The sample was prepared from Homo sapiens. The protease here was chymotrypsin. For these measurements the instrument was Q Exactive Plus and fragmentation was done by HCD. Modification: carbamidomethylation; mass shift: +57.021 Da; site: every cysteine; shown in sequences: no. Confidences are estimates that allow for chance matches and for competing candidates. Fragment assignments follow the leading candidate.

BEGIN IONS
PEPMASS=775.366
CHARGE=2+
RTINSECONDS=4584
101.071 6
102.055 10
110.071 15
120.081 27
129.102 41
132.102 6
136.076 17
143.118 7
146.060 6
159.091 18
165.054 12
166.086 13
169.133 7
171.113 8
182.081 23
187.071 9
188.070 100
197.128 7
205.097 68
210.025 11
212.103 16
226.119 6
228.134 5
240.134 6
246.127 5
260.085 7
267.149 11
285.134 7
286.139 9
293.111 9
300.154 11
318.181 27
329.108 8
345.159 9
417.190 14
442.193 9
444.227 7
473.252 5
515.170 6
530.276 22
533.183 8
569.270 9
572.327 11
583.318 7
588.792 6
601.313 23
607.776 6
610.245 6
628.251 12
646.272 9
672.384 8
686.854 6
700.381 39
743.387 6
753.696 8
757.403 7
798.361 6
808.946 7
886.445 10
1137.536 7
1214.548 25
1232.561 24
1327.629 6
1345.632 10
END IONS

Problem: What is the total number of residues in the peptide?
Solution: A total of 15 residues.

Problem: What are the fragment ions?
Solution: 205.097 (y1), 700.381 (b7), 318.181 (y2), 1214.548 (b13-18), 1232.561 (b13), 601.313 (b6), 530.276 (b5), 159.091 (imm W), 417.190 (b4), 102.055 (imm E), 1345.632 (b14), 886.445 (b9), 345.159 (CIA internal), 286.139 (VGE internal), 672.384 (a7), 757.403 (b8), 260.085 (SDG internal), 444.227 (y4-18), 101.071 (a2), 240.134 (b3-17), 1327.629 (b14-18), 607.776 (b13-18^2), 228.134 (AVG internal), 473.252 (AKCI internal)

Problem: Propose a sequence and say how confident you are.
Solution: GAKCIAVGESDGSIW (99%)